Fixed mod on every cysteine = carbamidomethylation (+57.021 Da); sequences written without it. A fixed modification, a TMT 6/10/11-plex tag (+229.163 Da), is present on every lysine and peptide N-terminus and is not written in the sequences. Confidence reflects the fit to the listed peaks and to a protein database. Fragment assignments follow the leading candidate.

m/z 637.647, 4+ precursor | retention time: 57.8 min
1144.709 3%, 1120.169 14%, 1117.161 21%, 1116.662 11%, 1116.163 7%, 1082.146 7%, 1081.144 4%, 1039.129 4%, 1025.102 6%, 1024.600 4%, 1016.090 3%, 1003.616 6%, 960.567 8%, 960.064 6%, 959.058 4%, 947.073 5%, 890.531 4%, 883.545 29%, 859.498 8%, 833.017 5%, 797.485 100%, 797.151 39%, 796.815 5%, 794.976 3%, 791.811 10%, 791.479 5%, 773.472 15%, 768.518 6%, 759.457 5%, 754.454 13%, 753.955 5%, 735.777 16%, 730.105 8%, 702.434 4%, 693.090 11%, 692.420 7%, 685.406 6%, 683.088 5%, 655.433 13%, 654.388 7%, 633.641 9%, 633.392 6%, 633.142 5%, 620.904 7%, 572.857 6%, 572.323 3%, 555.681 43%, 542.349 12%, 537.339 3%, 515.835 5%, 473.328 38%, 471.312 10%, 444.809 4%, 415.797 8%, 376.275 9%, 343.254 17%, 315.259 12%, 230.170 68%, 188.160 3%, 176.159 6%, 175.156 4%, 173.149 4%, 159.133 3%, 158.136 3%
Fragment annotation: [(230.170, "whole tag"), (315.259, "a_1"), (343.254, "b_1"), (376.275, "y_1"), (415.797, "y_3++"), (471.312, "b_2"), (473.328, "y_2"), (515.835, "y_5++"), (542.349, "b_3"), (555.681, "y_8+++"), (572.857, "y_6++"), (620.904, "b_7++"), (633.142, "parent-H2O++++"), (633.392, "parent-NH3++++"), (633.641, "parent-NH3++++ isotope"), (654.388, "y_7++"), (655.433, "b_4"), (692.420, "b_12+++"), (693.090, "y_12+++"), (702.434, "b_8++"), (735.777, "y_13+++"), (759.457, "b_9++"), (768.518, "b_5"), (794.976, "b_10++"), (833.017, "y_8++"), (859.498, "b_11++"), (883.545, "b_6"), (890.531, "y_9++"), (947.073, "y_10++"), (1003.616, "y_11++"), (1039.129, "y_12++"), (1144.709, "y_6")]
ID: IQALLDKYNAEKPK (prob. 0.99)
Matched intensity: 54%
Backbone bonds with an ion: 13 of 13
Protein: Catalase (Cat, P24270)
Protein positions: 493-506
Precursor neutral mass: 2546.559 Da

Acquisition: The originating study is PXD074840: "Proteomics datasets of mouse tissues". Organism: Mus musculus. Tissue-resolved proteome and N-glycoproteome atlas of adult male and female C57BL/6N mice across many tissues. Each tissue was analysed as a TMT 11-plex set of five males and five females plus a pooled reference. Recorded for this sample: strain: C57BL/6N; sex: male and female mixed in TMT set. Proteolysis was carried out with trypsin. The mass spectrometer used was Orbitrap Exploris 240, with HCD as the fragmentation method.